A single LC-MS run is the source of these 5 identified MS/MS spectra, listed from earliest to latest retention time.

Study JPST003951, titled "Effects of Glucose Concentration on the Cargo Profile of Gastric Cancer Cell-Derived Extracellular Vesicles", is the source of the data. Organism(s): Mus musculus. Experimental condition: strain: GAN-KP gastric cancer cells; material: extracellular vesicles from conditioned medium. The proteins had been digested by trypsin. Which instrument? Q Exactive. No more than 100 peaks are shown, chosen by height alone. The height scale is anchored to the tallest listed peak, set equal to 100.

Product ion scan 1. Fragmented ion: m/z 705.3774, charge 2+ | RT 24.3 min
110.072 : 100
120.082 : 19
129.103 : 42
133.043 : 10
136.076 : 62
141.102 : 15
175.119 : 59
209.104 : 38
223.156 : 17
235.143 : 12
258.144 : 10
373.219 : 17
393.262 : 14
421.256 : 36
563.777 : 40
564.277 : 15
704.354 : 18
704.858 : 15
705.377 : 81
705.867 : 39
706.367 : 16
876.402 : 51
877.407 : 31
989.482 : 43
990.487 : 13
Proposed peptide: VLAHIGDDDVTVR
Estimated probability: 90%
Assigned peaks:
110.072	immonium H
175.119	y1
876.402	y8
989.482	y9
563.777	y10++
209.104	int(AH)
421.256	b4
877.407	y8 iso1
564.277	y10++ iso1
393.262	a4
990.487	y9 iso1

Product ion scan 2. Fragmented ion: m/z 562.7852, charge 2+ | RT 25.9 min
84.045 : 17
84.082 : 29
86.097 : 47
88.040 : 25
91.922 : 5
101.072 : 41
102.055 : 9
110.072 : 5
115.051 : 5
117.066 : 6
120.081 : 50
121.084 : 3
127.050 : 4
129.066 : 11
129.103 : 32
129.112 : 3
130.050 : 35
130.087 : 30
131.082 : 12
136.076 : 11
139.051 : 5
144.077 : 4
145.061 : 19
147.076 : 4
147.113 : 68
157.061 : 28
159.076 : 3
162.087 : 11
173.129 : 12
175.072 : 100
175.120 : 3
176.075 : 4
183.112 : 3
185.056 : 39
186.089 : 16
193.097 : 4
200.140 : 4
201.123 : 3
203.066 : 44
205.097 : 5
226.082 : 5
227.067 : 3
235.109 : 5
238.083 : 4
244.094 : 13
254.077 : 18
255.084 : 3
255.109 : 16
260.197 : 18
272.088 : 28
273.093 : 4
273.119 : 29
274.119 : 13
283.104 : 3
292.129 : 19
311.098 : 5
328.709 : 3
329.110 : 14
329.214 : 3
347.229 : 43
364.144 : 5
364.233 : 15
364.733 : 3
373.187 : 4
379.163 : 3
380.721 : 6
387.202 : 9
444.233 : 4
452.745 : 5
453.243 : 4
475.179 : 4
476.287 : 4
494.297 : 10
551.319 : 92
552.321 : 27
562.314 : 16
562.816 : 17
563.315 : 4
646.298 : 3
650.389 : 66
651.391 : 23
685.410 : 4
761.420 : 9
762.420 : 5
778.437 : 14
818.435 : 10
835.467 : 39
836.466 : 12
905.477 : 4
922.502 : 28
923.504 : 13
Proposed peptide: DSSGQVGFSIK
Estimated probability: 99%
Assigned peaks:
175.072	a2
551.319	y5
147.113	y1
650.389	y6
120.081	immonium F
86.097	immonium L/I
203.066	b2
347.229	y3
101.072	immonium Q
185.056	b2-H2O
835.467	y8
129.103	y1-H2O
130.087	y1-NH3
84.082	immonium K-NH3
273.119	int(SGQ)
272.088	b3-H2O
922.502	y9
552.321	y5 iso1
88.040	a1
651.391	y6 iso1
292.129	int(GFS)
145.061	int(SG)
260.197	y2
84.045	immonium Q-NH3
186.089	int(GQ)
255.109	int(SGQ-H2O)
329.110	b4-H2O
274.119	int(GFS-H2O)
923.504	y9 iso1
836.466	y8 iso1
173.129	int(SI-CO)
494.297	y4
818.435	y8-NH3
761.420	y7-NH3
117.066	int(SG-CO)
380.721	y7-H2O++
235.109	int(FS)
762.420	y7-NH3 iso1
205.097	int(GF)
452.745	y9-H2O++
453.243	y9-H2O++ iso1
127.050	int(SG-H2O)
476.287	y4-H2O
475.179	b5
905.477	y9-NH3
273.093	b3-H2O iso1
176.075	a2 iso1
183.112	int(SI-H2O)
121.084	immonium F iso1
201.123	int(SI)

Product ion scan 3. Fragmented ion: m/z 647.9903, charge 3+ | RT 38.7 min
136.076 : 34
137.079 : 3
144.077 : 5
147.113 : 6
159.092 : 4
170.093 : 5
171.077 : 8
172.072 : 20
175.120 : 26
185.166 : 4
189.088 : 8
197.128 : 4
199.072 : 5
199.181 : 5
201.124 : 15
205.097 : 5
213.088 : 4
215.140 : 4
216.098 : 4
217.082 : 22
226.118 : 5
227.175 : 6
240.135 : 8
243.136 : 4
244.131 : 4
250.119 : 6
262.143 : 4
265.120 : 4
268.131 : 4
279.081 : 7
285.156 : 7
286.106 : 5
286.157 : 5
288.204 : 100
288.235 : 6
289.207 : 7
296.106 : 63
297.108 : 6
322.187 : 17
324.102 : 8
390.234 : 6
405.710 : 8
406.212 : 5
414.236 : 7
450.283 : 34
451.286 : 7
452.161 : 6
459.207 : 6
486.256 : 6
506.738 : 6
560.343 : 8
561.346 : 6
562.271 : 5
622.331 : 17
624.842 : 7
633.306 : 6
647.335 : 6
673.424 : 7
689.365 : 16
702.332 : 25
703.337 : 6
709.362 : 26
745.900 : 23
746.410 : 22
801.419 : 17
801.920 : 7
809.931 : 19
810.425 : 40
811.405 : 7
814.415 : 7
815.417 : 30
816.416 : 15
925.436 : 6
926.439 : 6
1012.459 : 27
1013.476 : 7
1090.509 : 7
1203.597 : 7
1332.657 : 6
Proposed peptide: C[Carbamidomethyl]YQLEFGRDLEKDIR
Estimated probability: 90%
Assigned peaks:
288.204	y2
296.106	a2
136.076	immonium Y
175.120	y1
745.900	y12++
809.931	y13++
801.419	y13-NH3++
689.365	y11++
324.102	b2
289.207	y2 iso1
801.920	y13-NH3++ iso1
624.842	y10++
486.256	int(DLEK)
452.161	b3
297.108	a2 iso1
137.079	immonium Y iso1

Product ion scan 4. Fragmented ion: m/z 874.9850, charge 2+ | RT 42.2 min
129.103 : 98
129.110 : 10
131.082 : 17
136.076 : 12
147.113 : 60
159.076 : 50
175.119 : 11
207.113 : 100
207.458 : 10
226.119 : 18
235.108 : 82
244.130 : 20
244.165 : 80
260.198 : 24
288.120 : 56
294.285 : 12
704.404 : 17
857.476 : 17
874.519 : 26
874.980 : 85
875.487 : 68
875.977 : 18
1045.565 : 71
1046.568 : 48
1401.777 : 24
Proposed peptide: SFLDKLSTNQQNILK
Estimated probability: 90%
Assigned peaks:
207.113	a2
129.103	y1-H2O
874.980	parent++
235.108	b2
1045.565	y9
875.487	parent++ iso1
147.113	y1
1046.568	y9 iso1
260.198	y2
1401.777	y12
244.130	int(DK)
704.404	b6
857.476	y7

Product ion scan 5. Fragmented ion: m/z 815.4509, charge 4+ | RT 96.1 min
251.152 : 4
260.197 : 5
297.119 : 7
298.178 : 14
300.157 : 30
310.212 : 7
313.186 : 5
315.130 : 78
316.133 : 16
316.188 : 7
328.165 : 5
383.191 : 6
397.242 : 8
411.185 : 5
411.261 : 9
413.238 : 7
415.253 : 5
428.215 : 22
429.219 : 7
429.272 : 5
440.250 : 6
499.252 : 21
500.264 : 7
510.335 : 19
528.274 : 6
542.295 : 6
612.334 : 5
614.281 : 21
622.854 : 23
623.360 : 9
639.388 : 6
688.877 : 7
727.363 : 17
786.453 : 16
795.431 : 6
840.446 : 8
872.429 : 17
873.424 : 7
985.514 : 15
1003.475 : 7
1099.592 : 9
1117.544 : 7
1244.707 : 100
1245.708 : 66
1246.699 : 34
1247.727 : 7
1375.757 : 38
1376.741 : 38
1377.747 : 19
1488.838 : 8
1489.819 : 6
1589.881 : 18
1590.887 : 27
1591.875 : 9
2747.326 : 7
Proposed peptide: DAQIADILSTAGTVVTITIMPTFIFEHIIK
Estimated probability: 90%
Assigned peaks:
1244.707	y10
315.130	b3
1245.708	y10 iso1
1375.757	y11
300.157	int(IAD)
1590.887	y13 iso1
622.854	y10++
428.215	b4
614.281	b6
499.252	b5
510.335	y4
1589.881	y13
727.363	b7
316.133	b3 iso1
786.453	y6
298.178	int(TIT-H2O)
623.360	y10++ iso1
1488.838	y12
840.446	b8
413.238	int(IADI)
316.188	int(TIT)
297.119	b3-H2O
429.219	b4 iso1
639.388	y5
411.185	b4-NH3
429.272	int(TITI)
415.253	int(ILST)
313.186	int(AQI)
260.197	y2
251.152	int(HI)